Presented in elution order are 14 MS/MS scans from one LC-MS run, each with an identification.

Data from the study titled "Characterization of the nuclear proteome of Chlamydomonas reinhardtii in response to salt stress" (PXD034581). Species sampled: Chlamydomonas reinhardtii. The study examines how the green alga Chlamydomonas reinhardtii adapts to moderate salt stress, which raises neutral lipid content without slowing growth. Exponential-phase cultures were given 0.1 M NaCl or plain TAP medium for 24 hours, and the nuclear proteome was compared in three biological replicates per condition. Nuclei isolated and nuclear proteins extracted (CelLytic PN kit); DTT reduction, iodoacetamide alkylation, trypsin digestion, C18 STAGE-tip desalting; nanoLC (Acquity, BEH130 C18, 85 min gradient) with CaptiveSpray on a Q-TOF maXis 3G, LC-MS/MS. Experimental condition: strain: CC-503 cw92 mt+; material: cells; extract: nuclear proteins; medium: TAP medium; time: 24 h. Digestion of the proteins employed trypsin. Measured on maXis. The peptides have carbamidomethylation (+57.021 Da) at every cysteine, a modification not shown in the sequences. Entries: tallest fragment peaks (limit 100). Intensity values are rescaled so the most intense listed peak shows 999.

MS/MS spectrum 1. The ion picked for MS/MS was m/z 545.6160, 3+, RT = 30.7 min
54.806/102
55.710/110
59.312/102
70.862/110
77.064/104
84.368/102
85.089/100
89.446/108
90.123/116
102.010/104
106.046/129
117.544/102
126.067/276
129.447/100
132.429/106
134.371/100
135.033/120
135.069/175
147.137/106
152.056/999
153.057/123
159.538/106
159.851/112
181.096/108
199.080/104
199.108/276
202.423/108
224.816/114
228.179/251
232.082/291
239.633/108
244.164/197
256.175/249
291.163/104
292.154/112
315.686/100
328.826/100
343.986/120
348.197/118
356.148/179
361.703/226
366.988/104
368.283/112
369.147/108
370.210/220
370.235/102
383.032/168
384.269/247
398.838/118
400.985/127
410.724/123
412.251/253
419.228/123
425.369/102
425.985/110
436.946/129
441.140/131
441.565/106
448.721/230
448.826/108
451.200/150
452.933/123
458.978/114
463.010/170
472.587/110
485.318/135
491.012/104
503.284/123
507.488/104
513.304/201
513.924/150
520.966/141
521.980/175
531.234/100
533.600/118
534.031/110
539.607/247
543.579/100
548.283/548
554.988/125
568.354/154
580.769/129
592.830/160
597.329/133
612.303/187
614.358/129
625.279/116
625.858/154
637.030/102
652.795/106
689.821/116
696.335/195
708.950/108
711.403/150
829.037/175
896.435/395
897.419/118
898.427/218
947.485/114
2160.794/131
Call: RVKEPEPEEEPAPK (confidence 0.90)
Matched peaks: 228.18 is a2+, 244.16 is y2+, 256.18 is b2+, 370.21 is b6++, 384.27 is b3+, 412.25 is y4+, 448.72 is y8++, 485.32 is a4+, 513.30 is b4+, 539.61 is prec-H2O+++, 612.30 is b10++, 696.34 is b12++, 896.44 is y8+, 947.49 is b8-H2O+

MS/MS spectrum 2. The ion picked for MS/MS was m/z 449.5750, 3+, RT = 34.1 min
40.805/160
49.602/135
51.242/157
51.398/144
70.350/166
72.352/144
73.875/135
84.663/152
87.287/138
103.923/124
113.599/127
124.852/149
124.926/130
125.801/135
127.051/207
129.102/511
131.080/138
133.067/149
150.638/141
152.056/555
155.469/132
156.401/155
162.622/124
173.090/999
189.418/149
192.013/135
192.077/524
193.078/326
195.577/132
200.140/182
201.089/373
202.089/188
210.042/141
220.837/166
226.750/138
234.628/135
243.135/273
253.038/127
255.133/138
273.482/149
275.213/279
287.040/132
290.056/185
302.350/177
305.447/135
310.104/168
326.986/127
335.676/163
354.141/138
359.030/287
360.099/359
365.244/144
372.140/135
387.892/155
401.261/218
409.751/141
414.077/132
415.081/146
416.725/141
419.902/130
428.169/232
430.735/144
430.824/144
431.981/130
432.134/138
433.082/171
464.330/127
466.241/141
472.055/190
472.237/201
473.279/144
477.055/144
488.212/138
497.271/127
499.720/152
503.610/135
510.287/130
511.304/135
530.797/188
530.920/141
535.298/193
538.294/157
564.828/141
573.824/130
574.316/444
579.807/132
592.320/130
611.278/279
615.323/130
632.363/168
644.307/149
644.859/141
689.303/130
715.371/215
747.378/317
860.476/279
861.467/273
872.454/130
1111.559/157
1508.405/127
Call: AESAKLDDELKK (confidence 0.90)
Matched peaks: 129.10 is y1-H2O+, 173.09 is a2+, 201.09 is b2+, 275.21 is y2+, 430.74 is y7++, 564.83 is y10-H2O++, 573.82 is y10++, 615.32 is y5-NH3+, 632.36 is y5+, 715.37 is b7+, 747.38 is y6+, 860.48 is y7+

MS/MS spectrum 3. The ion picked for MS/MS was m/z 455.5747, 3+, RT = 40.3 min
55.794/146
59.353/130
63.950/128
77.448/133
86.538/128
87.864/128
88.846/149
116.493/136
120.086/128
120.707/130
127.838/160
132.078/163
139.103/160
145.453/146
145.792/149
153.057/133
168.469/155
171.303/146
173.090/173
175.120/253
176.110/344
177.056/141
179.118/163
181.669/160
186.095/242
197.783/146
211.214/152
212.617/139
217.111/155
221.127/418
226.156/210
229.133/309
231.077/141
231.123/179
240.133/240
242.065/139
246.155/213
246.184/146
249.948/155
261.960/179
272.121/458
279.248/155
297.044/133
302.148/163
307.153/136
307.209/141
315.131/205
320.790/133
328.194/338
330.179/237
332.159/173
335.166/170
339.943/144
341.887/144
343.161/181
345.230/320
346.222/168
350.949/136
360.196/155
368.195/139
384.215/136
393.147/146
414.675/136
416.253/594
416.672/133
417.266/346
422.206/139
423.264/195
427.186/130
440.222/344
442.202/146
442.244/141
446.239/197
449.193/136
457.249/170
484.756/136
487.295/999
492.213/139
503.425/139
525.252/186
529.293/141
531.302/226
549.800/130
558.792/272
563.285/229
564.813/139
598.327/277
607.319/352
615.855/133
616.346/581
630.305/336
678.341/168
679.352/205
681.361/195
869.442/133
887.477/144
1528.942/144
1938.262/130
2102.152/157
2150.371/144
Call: FTTKEAAEAAVAR (confidence 0.99)
Matched peaks: 175.12 is y1+, 221.13 is a2+, 229.13 is y2-NH3+, 231.12 is b4-NH3++, 246.16 is y2+, 328.19 is y3-NH3+, 332.16 is b3-H2O+, 343.16 is internal-AAEA, 345.23 is y3+, 416.25 is y4+, 487.30 is y5+, 549.80 is y11-H2O++, 598.33 is y6-H2O+, 607.32 is b5+, 616.35 is y6+, 678.34 is b6+, 869.44 is y9-H2O+

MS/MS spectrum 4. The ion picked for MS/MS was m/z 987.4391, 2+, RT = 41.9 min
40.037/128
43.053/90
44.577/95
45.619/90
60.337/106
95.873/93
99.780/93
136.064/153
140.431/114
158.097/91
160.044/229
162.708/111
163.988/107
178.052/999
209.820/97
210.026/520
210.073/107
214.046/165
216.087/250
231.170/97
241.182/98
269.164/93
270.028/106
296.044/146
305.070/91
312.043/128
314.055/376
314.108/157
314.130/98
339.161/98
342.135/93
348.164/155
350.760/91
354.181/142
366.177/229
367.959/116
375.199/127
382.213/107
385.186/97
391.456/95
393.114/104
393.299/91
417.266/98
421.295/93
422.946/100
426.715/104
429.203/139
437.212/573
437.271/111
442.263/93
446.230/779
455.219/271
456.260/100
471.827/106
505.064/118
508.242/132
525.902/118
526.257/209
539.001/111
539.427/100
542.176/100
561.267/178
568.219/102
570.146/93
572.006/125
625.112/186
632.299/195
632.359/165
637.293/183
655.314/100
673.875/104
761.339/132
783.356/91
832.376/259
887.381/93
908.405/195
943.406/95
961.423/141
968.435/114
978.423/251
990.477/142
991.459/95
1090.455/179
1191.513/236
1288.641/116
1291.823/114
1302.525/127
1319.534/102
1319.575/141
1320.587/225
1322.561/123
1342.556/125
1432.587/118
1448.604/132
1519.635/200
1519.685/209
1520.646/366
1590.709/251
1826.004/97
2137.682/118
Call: TGGPAAAEQTEEAEADAAER (confidence 0.99)
Matched peaks: 366.18 is b5-H2O+, 375.20 is y3+, 429.20 is y4-NH3+, 437.21 is b6-H2O+, 446.23 is y4+, 455.22 is b6+, 508.24 is b7-H2O+, 526.26 is b7+, 561.27 is y5+, 632.30 is y6+, 637.29 is b8-H2O+, 655.31 is b8+, 761.34 is y7+, 783.36 is b9+, 832.38 is y8+, 908.41 is y18++, 943.41 is y9-H2O+, 961.42 is y9+, 978.42 is prec-H2O++, 1090.46 is y10+, 1191.51 is y11+, 1302.53 is y12-NH3+, 1319.58 is y12+, 1320.59 is y12+ 13C, 1342.56 is b14+, 1448.60 is y13+, 1519.64 is y14+, 1520.65 is y14+ 13C, 1590.71 is y15+

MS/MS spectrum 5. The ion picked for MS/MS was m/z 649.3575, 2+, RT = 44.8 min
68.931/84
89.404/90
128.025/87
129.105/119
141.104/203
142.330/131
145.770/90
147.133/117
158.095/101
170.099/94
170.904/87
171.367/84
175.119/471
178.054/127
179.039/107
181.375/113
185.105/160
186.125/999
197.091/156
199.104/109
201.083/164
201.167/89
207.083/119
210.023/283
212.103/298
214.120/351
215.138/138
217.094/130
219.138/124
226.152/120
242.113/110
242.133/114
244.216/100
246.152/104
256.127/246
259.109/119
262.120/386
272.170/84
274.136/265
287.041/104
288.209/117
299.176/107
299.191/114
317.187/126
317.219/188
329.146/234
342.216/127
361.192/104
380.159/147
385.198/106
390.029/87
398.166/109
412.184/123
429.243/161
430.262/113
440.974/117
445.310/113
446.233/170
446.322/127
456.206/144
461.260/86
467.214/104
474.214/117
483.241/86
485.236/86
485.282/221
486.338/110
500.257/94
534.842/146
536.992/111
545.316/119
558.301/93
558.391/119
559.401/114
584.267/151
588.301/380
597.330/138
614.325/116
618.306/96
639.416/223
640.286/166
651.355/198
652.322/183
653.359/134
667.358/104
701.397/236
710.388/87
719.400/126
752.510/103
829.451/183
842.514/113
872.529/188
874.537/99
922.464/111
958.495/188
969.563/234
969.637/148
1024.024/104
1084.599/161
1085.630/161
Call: NVDPNAELKGLK (confidence 0.98)
Matched peaks: 186.13 is a2+, 197.09 is b2-NH3+, 214.12 is b2+, 317.22 is y3+, 329.15 is b3+, 445.31 is y4+, 485.28 is y9++, 558.39 is y5+, 872.53 is y8+, 969.56 is y9+, 1084.60 is y10+

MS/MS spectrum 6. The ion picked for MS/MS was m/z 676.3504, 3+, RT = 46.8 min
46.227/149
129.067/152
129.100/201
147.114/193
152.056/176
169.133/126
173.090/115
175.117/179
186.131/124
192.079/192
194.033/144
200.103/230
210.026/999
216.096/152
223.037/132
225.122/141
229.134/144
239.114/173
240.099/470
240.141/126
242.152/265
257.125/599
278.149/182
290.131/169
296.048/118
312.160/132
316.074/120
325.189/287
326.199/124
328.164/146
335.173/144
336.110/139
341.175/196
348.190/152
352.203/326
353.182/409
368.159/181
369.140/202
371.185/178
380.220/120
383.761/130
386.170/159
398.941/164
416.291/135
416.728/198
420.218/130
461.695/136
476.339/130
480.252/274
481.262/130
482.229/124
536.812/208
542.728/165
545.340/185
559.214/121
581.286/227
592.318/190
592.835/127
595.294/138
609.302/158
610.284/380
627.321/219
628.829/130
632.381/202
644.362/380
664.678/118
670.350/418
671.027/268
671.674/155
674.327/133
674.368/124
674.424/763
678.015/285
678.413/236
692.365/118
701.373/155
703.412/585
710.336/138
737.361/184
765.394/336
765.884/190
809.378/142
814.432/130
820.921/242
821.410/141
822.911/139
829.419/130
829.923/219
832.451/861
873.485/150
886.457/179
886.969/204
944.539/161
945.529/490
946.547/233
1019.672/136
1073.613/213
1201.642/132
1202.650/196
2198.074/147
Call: QQLQEQAQQIEASEKLR (confidence 0.99)
Matched peaks: 175.12 is y1+, 229.13 is a2+, 239.11 is b2-H2O+, 240.10 is b2-NH3+, 257.13 is b2+, 352.20 is y6++, 353.18 is b3-NH3+, 416.29 is y3+, 416.73 is y7++, 480.25 is b4-H2O+, 545.34 is y4+, 592.32 is y10-H2O++, 609.30 is b5-H2O+, 610.28 is b5-NH3+, 627.32 is b5+, 632.38 is y5+, 670.35 is prec-H2O+++, 692.37 is y12-NH3++, 703.41 is y6+, 737.36 is b6-H2O+, 765.39 is y13++, 809.38 is b7-NH3+, 814.43 is y7-H2O+, 820.92 is y14-NH3++, 829.42 is y14++, 829.92 is y14++ 13C, 832.45 is y7+, 945.53 is y8+, 1073.61 is y9+, 1201.64 is y10+

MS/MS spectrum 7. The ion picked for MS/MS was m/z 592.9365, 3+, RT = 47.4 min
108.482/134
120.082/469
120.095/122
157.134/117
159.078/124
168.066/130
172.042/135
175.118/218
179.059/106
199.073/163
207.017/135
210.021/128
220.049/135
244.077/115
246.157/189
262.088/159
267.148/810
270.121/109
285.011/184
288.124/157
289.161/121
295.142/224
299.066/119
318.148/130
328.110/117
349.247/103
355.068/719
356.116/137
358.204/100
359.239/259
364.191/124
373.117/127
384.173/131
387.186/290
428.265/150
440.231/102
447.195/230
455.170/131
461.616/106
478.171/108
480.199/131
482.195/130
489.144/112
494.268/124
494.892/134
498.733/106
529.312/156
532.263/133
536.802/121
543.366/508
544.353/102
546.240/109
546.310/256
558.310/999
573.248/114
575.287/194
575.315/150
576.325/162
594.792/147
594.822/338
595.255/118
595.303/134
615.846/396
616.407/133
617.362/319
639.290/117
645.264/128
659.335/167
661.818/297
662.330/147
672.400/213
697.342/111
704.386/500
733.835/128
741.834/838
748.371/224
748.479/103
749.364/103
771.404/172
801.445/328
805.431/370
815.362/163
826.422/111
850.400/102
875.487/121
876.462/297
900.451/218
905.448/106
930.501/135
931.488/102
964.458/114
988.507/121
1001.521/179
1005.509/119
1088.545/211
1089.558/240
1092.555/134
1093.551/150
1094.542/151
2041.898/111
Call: FFCTESEATSAGWRK (confidence 0.99)
Matched peaks: 120.08 is Imm-F, 267.15 is a2+, 295.14 is b2+, 455.17 is b3+, 494.89 is y13+++, 546.31 is y4+, 617.36 is y5+, 661.82 is y12++, 704.39 is y6+, 741.83 is y13++, 805.43 is y7+, 815.36 is y14++, 876.46 is y8+, 1005.51 is y9+, 1092.56 is y10+, 1093.55 is y10+ 13C

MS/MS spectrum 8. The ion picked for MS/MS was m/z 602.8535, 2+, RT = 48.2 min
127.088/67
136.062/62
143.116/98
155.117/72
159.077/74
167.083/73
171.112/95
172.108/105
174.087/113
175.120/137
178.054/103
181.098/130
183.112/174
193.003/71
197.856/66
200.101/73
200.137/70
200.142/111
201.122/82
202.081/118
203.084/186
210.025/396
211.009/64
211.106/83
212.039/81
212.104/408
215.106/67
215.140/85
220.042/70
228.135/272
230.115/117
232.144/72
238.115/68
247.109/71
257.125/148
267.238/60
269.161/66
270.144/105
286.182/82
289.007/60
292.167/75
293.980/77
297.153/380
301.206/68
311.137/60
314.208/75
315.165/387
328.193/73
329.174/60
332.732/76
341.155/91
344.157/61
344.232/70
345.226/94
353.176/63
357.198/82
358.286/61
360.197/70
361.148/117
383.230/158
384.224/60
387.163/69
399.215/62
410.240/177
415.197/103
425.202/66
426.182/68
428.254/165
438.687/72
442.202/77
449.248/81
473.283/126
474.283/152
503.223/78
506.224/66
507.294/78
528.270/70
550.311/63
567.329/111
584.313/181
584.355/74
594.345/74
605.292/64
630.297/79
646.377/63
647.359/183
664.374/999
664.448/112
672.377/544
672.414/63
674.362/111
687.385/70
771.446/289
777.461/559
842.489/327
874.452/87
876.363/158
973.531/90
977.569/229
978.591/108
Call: LNSLLPTYKR (confidence 0.99)
Matched peaks: 175.12 is y1+, 200.14 is a2+, 211.11 is b2-NH3+, 228.14 is b2+, 286.18 is y2-NH3+, 297.15 is b3-H2O+, 314.21 is internal-SLL, 315.17 is b3+, 410.24 is b4-H2O+, 428.25 is b4+, 449.25 is y3-NH3+, 507.29 is b9-NH3++, 567.33 is y4+, 594.35 is prec-NH3++, 646.38 is y5-H2O+, 647.36 is y5-NH3+, 664.37 is y5+, 777.46 is y6+, 977.57 is y8+
Likely also present: ASAMAVAQGAIGR/2 at m/z 601.82, with 159.08 is b2+, 230.12 is b3+, 345.23 is y3+, 473.28 is y5+, 672.38 is y7+, 771.45 is y8+, 842.49 is y9+, 973.53 is y10+

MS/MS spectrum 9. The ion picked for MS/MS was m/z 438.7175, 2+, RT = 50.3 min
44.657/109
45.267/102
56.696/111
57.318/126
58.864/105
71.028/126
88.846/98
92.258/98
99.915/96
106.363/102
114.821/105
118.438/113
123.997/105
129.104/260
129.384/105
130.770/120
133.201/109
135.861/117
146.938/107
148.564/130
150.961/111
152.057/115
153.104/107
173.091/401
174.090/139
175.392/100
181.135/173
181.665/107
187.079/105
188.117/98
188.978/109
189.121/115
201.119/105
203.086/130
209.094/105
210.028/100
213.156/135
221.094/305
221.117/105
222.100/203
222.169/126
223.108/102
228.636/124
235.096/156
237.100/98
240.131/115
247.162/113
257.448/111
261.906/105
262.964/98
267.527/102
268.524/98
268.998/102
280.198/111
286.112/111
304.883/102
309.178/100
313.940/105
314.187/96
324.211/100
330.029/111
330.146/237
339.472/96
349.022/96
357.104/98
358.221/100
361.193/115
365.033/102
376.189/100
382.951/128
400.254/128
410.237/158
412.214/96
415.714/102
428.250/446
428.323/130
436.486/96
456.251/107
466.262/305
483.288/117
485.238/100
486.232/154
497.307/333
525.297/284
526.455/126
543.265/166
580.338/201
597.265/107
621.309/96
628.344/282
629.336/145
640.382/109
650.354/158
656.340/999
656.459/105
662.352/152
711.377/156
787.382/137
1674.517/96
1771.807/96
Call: KEGLPMMA (confidence 0.95)
Matched peaks: 203.09 is y2-H2O+, 221.09 is y2+, 240.13 is b2-H2O+, 400.25 is a4+, 410.24 is b4-H2O+, 428.25 is b4+, 497.31 is a5+, 525.30 is b5+, 628.34 is a6+, 656.34 is b6+, 787.38 is b7+

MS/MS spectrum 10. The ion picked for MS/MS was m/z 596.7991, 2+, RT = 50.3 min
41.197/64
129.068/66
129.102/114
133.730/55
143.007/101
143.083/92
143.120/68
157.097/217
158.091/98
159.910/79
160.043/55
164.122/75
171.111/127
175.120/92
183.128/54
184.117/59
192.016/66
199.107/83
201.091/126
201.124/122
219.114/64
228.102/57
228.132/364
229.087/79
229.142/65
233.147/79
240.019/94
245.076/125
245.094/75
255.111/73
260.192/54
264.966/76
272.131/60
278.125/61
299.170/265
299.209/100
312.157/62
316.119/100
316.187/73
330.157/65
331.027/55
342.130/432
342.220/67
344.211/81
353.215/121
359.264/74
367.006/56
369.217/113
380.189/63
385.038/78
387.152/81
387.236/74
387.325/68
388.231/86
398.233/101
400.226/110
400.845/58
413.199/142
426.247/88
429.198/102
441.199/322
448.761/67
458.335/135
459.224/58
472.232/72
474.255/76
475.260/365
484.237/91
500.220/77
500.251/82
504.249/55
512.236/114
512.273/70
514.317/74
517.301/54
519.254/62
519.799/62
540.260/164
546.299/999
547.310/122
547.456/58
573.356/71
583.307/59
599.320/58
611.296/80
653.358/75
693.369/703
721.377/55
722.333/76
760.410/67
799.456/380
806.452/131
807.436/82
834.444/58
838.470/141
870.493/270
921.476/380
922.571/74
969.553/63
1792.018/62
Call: AAEDLFASNVR (confidence 0.99)
Matched peaks: 143.08 is b2+, 158.09 is y1-NH3+, 175.12 is y1+, 387.15 is b4+, 388.23 is y3+, 429.20 is internal-AEDL, 475.26 is y4+, 546.30 is y5+, 693.37 is y6+, 806.45 is y7+, 921.48 is y8+

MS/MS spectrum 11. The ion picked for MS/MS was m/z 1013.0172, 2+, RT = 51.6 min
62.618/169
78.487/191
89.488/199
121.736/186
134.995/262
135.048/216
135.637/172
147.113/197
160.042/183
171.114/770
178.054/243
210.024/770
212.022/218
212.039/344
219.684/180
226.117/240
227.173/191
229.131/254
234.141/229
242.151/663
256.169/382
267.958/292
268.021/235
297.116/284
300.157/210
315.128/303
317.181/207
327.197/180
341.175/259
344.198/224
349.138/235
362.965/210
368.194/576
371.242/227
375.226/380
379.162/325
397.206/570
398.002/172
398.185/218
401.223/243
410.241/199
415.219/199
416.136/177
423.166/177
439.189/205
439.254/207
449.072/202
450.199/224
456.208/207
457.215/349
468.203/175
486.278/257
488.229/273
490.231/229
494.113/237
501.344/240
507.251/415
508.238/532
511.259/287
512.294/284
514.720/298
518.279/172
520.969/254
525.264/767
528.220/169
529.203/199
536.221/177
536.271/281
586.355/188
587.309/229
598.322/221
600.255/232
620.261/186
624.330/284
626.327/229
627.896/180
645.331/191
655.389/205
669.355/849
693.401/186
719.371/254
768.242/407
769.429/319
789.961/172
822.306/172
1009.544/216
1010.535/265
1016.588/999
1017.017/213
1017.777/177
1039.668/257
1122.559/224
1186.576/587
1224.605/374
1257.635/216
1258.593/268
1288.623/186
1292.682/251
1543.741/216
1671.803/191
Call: VAALEGQVASM(ox)QSIVQYSK (confidence 0.99)
Matched peaks: 147.11 is y1+, 171.11 is b2+, 234.14 is y2+, 242.15 is b3+, 300.16 is internal-LEG, 315.13 is internal-EGQ, 379.16 is internal-QYS, 397.21 is y3+, 507.25 is y4-H2O+, 508.24 is y4-NH3+, 525.26 is y4+, 624.33 is y5+, 669.36 is b7+, 1186.58 is y10+, 1257.64 is y11+, 1288.62 is b13+, 1292.68 is y12-CH4SO+

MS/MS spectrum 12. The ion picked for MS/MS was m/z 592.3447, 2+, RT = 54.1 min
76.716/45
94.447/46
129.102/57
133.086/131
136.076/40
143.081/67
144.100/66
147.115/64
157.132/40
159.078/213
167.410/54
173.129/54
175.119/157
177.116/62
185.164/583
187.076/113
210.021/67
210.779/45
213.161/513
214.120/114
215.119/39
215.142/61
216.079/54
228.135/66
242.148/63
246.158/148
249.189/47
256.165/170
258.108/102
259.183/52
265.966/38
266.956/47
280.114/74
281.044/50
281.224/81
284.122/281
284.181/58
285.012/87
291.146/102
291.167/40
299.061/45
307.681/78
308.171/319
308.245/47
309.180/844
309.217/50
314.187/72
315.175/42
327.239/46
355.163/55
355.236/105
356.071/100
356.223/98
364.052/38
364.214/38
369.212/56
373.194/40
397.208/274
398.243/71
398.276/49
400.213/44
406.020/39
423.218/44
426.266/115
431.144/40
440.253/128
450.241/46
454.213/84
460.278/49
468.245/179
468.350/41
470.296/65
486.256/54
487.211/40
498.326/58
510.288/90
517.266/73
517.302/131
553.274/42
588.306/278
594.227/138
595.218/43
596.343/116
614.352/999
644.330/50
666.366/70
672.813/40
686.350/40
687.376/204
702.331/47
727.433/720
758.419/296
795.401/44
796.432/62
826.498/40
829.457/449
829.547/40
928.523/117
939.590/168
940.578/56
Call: AALVAAVAAAEAR (confidence 0.90)
Matched peaks: 143.08 is b2+, 175.12 is y1+, 246.16 is y2+, 256.17 is b3+, 327.24 is a4+, 355.24 is b4+, 398.28 is a5+, 426.27 is b5+, 517.27 is y5+, 588.31 is y6+, 687.38 is y7+, 758.42 is y8+, 829.46 is y9+, 928.52 is y10+
Likely also present: DAAQELVCFK/2 at m/z 590.79, with 258.11 is b3+, 454.21 is y3+, 666.37 is y5+, 795.40 is y6+

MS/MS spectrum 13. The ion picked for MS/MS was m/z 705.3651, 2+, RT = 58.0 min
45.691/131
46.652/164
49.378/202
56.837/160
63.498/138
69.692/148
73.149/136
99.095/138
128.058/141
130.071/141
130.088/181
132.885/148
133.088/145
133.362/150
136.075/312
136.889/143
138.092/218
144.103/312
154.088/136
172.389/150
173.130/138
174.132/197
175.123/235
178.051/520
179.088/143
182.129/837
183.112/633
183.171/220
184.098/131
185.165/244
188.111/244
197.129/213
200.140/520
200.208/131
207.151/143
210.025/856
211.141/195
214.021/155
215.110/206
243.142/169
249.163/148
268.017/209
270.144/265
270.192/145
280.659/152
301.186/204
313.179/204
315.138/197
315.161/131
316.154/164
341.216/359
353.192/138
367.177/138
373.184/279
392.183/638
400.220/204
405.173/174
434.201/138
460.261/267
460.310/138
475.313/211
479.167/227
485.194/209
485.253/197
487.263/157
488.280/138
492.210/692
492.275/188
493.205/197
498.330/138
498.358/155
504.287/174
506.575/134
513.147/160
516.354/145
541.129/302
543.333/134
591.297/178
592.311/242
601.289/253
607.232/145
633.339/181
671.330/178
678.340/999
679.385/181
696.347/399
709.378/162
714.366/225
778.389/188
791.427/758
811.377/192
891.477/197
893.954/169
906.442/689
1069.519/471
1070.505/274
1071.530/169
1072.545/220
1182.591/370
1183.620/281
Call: QVLYDLSSSLER (confidence 0.99)
Matched peaks: 136.08 is Imm-Y, 200.14 is a2+, 341.22 is b3+, 392.18 is internal-LYD, 400.22 is y3-NH3+, 487.26 is b4-NH3+, 504.29 is b4+, 601.29 is b5-H2O+, 678.34 is y6+, 791.43 is y7+, 906.44 is b8+, 1069.52 is y9+, 1182.59 is y10+

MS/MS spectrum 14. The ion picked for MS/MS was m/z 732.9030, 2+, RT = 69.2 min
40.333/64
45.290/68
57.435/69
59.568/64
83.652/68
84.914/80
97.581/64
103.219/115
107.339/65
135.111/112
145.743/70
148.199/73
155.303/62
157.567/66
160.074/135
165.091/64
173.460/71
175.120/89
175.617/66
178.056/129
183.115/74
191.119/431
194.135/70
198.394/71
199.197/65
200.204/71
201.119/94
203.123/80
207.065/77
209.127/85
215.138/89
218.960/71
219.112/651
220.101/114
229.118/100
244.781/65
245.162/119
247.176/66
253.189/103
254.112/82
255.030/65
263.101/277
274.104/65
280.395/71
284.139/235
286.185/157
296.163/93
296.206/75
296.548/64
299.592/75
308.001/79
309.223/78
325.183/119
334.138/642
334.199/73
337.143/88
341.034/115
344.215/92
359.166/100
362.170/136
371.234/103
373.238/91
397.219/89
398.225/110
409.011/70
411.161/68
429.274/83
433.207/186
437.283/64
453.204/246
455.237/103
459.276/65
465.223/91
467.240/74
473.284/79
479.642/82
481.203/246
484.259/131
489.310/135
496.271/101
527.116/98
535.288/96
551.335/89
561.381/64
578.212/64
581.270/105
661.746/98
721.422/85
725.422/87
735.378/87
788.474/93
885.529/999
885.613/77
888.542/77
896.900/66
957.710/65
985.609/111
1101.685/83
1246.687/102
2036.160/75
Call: AFDFVPWISVKR (confidence 0.99)
Matched peaks: 175.12 is y1+, 191.12 is a2+, 219.11 is b2+, 286.19 is y2-NH3+, 334.14 is b3+, 362.17 is internal-DFV, 397.22 is internal-PWI, 481.20 is b4+, 489.31 is y4+, 788.47 is y6+, 885.53 is y7+, 1246.69 is y10+